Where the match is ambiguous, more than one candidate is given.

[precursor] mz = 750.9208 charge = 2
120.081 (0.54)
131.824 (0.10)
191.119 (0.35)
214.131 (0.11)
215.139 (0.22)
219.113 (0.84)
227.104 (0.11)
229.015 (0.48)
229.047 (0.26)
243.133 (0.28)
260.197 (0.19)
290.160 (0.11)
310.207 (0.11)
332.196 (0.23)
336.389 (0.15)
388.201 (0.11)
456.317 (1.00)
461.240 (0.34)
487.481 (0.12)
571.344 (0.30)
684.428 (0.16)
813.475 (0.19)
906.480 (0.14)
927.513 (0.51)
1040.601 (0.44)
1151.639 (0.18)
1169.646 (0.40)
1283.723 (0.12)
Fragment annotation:
  120.08 imm. F
  191.12 a2
  215.14 internal IE-CO
  219.11 b2
  243.13 internal IE
  260.20 y2
  332.20 b3
  456.32 y4
  461.24 b4
  571.34 y5
  684.43 y6
  813.48 y7
  927.51 y8
  1040.60 y9
  1151.64 y10-H2O
  1169.65 y10
What it could be:
1. FAIELNELDPVLK (confidence 99%)
Mods: none
Formula: C70H113N15O21
Mass error: +2.3 ppm
Intensity explained: 76%
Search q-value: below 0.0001
Order not shown by the fragments: F1-A2, P10-V11, L12-K13

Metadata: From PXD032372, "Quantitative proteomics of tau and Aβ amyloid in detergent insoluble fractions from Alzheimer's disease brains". The sample is from Homo sapiens. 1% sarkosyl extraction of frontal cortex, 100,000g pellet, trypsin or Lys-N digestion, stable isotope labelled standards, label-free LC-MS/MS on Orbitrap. Conditions of this sample: material: frontal cortex; clinical group: Alzheimer's disease. Digest: trypsin. Instrument used: Orbitrap Eclipse. Fragmentation used: HCD.